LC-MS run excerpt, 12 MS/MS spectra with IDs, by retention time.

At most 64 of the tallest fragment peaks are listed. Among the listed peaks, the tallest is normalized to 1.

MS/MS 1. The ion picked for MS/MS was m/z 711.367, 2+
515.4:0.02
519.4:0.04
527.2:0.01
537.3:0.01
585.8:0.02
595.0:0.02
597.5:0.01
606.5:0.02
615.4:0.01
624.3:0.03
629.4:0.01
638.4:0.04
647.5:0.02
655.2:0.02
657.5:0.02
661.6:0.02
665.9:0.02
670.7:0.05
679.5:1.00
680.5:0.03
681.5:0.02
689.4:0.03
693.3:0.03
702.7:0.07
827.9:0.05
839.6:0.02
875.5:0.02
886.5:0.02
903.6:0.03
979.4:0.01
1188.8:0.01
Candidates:
1) (+229.16)-REQM(+15.99)LPSTSQ (90%)
PTMs: a TMT 6/10/11-plex tag on the N-terminus and oxidation on M4
Formula: C55[13C]4H101N16[15N]O21S
Explained peaks:
m/z 519.4: y5
m/z 515.4: b2
m/z 903.6: b5
m/z 595.0: b8²⁺
m/z 638.4: b9²⁺

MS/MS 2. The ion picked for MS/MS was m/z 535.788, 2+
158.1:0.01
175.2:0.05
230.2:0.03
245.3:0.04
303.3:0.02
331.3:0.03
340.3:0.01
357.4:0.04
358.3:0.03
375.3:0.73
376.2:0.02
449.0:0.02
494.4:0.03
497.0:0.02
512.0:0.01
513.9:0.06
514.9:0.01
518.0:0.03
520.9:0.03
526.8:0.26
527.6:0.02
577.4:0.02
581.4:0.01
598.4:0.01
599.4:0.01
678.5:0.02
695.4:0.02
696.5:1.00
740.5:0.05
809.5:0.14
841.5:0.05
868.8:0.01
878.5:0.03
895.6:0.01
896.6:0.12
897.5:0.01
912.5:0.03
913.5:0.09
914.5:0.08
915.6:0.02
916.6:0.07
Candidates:
1) (+229.16)-TYSDLSR (99%)
PTMs: a TMT 6/10/11-plex tag on the N-terminus
Formula: C43[13C]4H76N11[15N]O16
Explained peaks:
m/z 175.2: y1
m/z 375.3: y3
m/z 577.4: y5
m/z 740.5: y6
m/z 331.3: b1
m/z 494.4: b2
m/z 581.4: b3
m/z 696.5: b4
m/z 809.5: b5
m/z 896.6: b6
m/z 245.3: y2-NH3
m/z 357.4: y3-H2O
m/z 678.5: b4-H2O
m/z 878.5: b6-H2O
m/z 526.8: precursor-H2O²⁺
m/z 376.2: y3 iso1
m/z 897.5: b6 iso1

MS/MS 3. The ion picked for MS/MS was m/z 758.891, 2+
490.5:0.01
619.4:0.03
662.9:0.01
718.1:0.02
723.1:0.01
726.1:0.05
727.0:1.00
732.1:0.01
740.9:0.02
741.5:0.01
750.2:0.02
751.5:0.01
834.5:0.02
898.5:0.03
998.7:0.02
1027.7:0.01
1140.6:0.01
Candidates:
1) (+229.16)-M(+15.99)AAYTDEGGK(+229.16) (90%)
PTMs: a TMT 6/10/11-plex tag on the N-terminus, oxidation on M1 and a TMT 6/10/11-plex tag on K10
Formula: C59[13C]8H107N13[15N]2O22S
Explained peaks:
m/z 490.5: y3
m/z 619.4: y4
m/z 898.5: b6
m/z 1027.7: b7
m/z 750.2: precursor-H2O²⁺

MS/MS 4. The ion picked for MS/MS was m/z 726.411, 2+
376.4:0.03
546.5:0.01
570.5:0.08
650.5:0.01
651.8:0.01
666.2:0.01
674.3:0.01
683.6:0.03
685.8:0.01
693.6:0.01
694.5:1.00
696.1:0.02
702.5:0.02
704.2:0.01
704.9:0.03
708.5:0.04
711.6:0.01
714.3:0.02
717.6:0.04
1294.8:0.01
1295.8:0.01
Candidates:
1) (+229.16)-C(+57.02)LM(+15.99)QQGIK(+229.16) (90%)
PTMs: a TMT 6/10/11-plex tag on the N-terminus, carbamidomethylation on C1, oxidation on M3 and a TMT 6/10/11-plex tag on K8
Formula: C56[13C]8H112N14[15N]2O17S2
Explained peaks:
m/z 376.4: y1
m/z 546.5: y3
m/z 717.6: precursor-H2O²⁺

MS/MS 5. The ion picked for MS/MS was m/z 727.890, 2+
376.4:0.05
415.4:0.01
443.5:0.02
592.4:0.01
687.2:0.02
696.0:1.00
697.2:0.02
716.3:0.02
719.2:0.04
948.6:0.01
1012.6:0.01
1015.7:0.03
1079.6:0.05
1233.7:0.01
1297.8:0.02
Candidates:
1) (+229.16)-NVC(+57.02)LM(+15.99)TDK(+229.16) (90%)
PTMs: a TMT 6/10/11-plex tag on the N-terminus, carbamidomethylation on C3, oxidation on M5 and a TMT 6/10/11-plex tag on K8
Formula: C55[13C]8H109N13[15N]2O19S2
Explained peaks:
m/z 376.4: y1
m/z 592.4: y3
m/z 1012.6: y6
m/z 1079.6: b7
m/z 415.4: a2
m/z 719.2: precursor-H2O²⁺

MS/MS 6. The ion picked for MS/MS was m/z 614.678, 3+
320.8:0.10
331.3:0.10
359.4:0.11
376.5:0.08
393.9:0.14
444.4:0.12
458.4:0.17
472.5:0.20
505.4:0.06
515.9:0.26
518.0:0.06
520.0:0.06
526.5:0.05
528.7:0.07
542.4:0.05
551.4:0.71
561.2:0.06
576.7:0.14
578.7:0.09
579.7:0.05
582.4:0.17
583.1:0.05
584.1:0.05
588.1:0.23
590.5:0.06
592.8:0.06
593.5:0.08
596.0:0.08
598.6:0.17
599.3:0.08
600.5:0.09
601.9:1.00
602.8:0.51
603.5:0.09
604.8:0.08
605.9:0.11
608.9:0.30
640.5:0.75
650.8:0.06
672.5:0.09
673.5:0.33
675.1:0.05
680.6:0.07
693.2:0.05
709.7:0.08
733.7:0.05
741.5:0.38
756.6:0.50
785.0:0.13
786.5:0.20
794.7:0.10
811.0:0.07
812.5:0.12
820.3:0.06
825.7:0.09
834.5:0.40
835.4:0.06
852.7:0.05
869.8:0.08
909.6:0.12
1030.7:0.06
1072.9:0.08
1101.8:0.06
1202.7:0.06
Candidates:
1) (+229.16)-TSSPALEDATPVLGVR (99%)
PTMs: a TMT 6/10/11-plex tag on the N-terminus
Formula: C77[13C]4H137N20[15N]O27
Explained peaks:
m/z 444.4: y4
m/z 640.5: y6
m/z 320.8: y6²⁺
m/z 741.5: y7
m/z 812.5: y8
m/z 505.4: b3
m/z 673.5: b5
m/z 786.5: b6
m/z 393.9: b6²⁺
m/z 458.4: b7²⁺
m/z 1030.7: b8
m/z 515.9: b8²⁺
m/z 1101.8: b9
m/z 551.4: b9²⁺
m/z 1202.7: b10
m/z 601.9: b10²⁺
m/z 785.0: b14²⁺
m/z 834.5: b15²⁺
m/z 526.5: y5-NH3
m/z 909.6: y9-H2O
m/z 520.0: y10-H2O²⁺
m/z 542.4: b9-H2O²⁺
m/z 825.7: b15-H2O²⁺
m/z 331.3: y3 or b1
m/z 756.6: y15²⁺ or b13²⁺
m/z 608.9: precursor-H2O³⁺

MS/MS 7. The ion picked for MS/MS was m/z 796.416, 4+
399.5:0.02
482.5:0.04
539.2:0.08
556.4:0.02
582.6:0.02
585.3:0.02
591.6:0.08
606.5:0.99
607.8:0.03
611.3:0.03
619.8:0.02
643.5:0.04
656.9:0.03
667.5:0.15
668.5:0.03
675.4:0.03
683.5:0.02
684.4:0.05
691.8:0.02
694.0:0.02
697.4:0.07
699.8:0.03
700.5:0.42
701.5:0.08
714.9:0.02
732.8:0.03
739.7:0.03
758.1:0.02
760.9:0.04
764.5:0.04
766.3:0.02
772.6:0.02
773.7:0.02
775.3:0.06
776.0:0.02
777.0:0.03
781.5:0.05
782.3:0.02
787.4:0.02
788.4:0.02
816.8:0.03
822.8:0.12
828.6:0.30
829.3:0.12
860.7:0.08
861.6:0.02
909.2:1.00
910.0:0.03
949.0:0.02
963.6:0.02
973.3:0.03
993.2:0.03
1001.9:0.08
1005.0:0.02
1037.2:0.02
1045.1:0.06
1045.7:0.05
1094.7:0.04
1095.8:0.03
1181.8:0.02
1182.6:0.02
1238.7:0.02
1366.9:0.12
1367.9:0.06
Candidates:
1) (+229.16)-LQTQPPSLSGQPPM(+15.99)YSGTLDC(+57.02)FRK(+229.16) (90%)
PTMs: a TMT 6/10/11-plex tag on the N-terminus, oxidation on M14, carbamidomethylation on C21 and a TMT 6/10/11-plex tag on K24
Formula: C134[13C]8H226N34[15N]2O42S2
Explained peaks:
m/z 656.9: y9²⁺
m/z 860.7: y12²⁺
m/z 909.2: y13²⁺
m/z 606.5: y13³⁺
m/z 973.3: y14²⁺
m/z 1001.9: y15²⁺
m/z 1045.1: y16²⁺
m/z 828.6: y20³⁺
m/z 700.5: b4
m/z 1094.7: b8
m/z 1238.7: b10
m/z 1366.9: b11
m/z 701.5: b4 iso1
m/z 1095.8: b8 iso1
m/z 1367.9: b11 iso1

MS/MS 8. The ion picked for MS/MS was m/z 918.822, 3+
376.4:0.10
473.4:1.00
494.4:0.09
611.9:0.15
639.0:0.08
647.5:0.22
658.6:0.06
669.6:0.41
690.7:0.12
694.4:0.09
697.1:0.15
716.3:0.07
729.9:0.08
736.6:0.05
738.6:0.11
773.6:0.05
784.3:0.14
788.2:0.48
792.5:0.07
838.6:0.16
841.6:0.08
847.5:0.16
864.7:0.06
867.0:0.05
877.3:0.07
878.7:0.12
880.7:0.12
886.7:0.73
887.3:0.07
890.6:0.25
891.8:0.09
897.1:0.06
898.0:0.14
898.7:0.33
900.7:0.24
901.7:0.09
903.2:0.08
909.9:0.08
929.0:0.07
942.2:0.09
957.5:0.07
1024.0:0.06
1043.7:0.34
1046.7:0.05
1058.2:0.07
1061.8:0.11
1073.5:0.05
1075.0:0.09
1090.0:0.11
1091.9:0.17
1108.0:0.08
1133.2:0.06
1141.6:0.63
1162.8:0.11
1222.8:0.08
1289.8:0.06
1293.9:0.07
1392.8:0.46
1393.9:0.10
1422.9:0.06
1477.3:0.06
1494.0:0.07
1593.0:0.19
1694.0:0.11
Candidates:
1) (+229.16)-YTAVQQGNMAVTVTYGGDPVPK(+229.16) (99%)
PTMs: a TMT 6/10/11-plex tag on the N-terminus and a TMT 6/10/11-plex tag on K22
Formula: C117[13C]8H198N28[15N]2O37S
Explained peaks:
m/z 376.4: y1
m/z 473.4: y2
m/z 669.6: y4
m/z 841.6: y6
m/z 898.7: y7
m/z 1061.8: y8
m/z 1162.8: y9
m/z 494.4: b2
m/z 792.5: b5
m/z 1222.8: b9
m/z 1293.9: b10
m/z 1392.8: b11
m/z 697.1: b11²⁺
m/z 1494.0: b12
m/z 1593.0: b13
m/z 1694.0: b14
m/z 847.5: b14²⁺
m/z 929.0: b15²⁺
m/z 957.5: b16²⁺
m/z 1043.7: b18²⁺
m/z 1141.6: b20²⁺
m/z 738.6: b12-H2O²⁺
m/z 788.2: b13-H2O²⁺
m/z 838.6: b14-H2O²⁺
m/z 647.5: b10²⁺ or b4-NH3
m/z 880.7: y15-H2O²⁺ or y7-H2O
m/z 1091.9: b8 or b19²⁺
m/z 1393.9: b11 iso1

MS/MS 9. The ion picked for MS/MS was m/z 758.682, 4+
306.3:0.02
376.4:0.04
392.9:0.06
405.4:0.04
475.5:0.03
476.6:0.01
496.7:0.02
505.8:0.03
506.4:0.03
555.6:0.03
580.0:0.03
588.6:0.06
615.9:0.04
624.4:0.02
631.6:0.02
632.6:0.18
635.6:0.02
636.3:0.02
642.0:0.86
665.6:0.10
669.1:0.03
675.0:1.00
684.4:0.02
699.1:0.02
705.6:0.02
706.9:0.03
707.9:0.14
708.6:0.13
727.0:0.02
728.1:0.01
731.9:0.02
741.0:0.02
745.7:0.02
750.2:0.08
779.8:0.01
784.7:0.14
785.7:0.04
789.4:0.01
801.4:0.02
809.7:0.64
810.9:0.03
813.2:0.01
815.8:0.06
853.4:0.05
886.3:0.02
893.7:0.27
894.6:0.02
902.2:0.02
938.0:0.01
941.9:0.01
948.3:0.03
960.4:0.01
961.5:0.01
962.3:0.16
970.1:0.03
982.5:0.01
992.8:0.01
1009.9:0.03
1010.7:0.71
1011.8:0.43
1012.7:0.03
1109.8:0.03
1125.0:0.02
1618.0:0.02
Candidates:
1) (+229.16)-FRVLAVNEAGESDPAHVPEPVLVK(+229.16) (99%)
PTMs: a TMT 6/10/11-plex tag on the N-terminus and a TMT 6/10/11-plex tag on K24
Formula: C132[13C]8H225N33[15N]2O39
Explained peaks:
m/z 376.4: y1
m/z 475.5: y2
m/z 588.6: y3
m/z 784.7: y5
m/z 392.9: y5²⁺
m/z 1010.7: y7
m/z 1109.8: y8
m/z 555.6: y8²⁺
m/z 902.2: y15²⁺
m/z 632.6: b3
m/z 580.0: b8²⁺
m/z 708.6: b11²⁺
m/z 1618.0: b13
m/z 809.7: b13²⁺
m/z 893.7: b15²⁺
m/z 962.3: b16²⁺
m/z 642.0: b16³⁺
m/z 675.0: b17³⁺
m/z 1125.0: b19²⁺
m/z 476.6: y2 iso1
m/z 785.7: y5 iso1

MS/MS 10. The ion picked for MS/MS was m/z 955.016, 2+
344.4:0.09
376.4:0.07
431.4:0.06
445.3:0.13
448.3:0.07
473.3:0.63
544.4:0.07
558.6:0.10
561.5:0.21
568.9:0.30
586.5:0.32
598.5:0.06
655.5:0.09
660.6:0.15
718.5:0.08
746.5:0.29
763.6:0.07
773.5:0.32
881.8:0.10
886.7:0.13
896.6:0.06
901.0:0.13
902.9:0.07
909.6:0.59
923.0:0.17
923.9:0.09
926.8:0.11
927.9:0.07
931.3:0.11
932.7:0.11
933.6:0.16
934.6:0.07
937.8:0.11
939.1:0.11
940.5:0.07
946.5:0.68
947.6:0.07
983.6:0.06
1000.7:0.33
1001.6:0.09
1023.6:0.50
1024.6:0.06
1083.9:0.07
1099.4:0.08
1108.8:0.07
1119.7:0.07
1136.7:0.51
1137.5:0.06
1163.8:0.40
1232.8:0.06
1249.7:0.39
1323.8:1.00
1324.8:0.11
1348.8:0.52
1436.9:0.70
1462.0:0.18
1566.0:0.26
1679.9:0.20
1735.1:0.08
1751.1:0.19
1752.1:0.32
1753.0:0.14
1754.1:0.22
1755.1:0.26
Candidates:
1) (+229.16)-NEIC(+57.02)YNILVLC(+57.02)LR (99%)
PTMs: a TMT 6/10/11-plex tag on the N-terminus, carbamidomethylation on C4 and carbamidomethylation on C11
Formula: C81[13C]4H142N21[15N]O23S2
Explained peaks:
m/z 448.3: y3
m/z 561.5: y4
m/z 660.6: y5
m/z 773.5: y6
m/z 886.7: y7
m/z 1000.7: y8
m/z 1163.8: y9
m/z 1323.8: y10
m/z 1436.9: y11
m/z 1566.0: y12
m/z 344.4: b1
m/z 473.3: b2
m/z 586.5: b3
m/z 746.5: b4
m/z 909.6: b5
m/z 1023.6: b6
m/z 1136.7: b7
m/z 1249.7: b8
m/z 1348.8: b9
m/z 1462.0: b10
m/z 1735.1: b12
m/z 431.4: y3-NH3
m/z 544.4: y4-NH3
m/z 983.6: y8-NH3
m/z 1119.7: b7-NH3
m/z 1232.8: b8-NH3
m/z 445.3: a2
m/z 558.6: a3
m/z 718.5: a4
m/z 1108.8: a7
m/z 1001.6: y8 iso1
m/z 1024.6: b6 iso1
m/z 1324.8: y10 iso1

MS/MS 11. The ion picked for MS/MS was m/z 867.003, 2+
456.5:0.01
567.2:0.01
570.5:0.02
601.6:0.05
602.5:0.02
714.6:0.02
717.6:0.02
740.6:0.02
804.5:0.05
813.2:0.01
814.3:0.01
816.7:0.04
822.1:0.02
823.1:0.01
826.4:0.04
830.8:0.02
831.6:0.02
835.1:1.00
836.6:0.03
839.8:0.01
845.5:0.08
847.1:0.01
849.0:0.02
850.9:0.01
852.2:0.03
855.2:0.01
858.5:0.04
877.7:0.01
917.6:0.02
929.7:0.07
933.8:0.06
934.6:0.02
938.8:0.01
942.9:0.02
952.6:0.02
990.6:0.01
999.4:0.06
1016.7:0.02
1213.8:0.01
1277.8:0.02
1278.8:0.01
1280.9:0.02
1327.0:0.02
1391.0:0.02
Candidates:
1) (+229.16)-LLNFVLPNM(+15.99)TLGR (90%)
PTMs: a TMT 6/10/11-plex tag on the N-terminus and oxidation on M9
Formula: C76[13C]4H134N19[15N]O20S
Explained peaks:
m/z 804.5: y7
m/z 917.6: y8
m/z 717.6: b4
m/z 816.7: b5
m/z 929.7: b6

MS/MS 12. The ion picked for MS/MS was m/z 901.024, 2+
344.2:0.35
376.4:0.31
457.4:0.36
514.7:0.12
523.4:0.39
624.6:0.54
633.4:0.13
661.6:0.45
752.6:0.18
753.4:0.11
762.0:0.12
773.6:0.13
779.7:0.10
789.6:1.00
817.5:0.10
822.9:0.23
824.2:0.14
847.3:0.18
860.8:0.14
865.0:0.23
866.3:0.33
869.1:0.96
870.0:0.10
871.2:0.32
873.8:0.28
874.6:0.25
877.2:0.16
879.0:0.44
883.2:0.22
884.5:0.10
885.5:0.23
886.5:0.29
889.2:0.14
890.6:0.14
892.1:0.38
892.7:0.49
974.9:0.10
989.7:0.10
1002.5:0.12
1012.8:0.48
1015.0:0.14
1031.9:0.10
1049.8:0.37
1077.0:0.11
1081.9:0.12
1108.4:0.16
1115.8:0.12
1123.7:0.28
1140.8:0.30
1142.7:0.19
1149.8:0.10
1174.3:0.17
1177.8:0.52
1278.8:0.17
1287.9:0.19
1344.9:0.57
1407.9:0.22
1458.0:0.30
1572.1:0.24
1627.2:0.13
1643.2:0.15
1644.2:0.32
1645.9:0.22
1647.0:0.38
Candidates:
1) (+229.16)-NLGFQIFQTFK(+229.16) (99%)
PTMs: a TMT 6/10/11-plex tag on the N-terminus and a TMT 6/10/11-plex tag on K11
Formula: C81[13C]8H135N17[15N]2O20
Explained peaks:
m/z 376.4: y1
m/z 523.4: y2
m/z 624.6: y3
m/z 752.6: y4
m/z 1012.8: y6
m/z 1140.8: y7
m/z 1287.9: y8
m/z 1344.9: y9
m/z 1458.0: y10
m/z 344.2: b1
m/z 457.4: b2
m/z 661.6: b4
m/z 789.6: b5
m/z 1049.8: b7
m/z 1177.8: b8
m/z 1278.8: b9
m/z 1407.9: b10-H2O
m/z 1149.8: a8
m/z 892.1: precursor-H2O²⁺
m/z 753.4: y4 iso1

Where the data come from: Species: Mus musculus. The protein sample was treated with trypsin for digestion. Precursors were fragmented using CID; instrument: Orbitrap Fusion. Fragment m/z values are accurate only to about 0.5.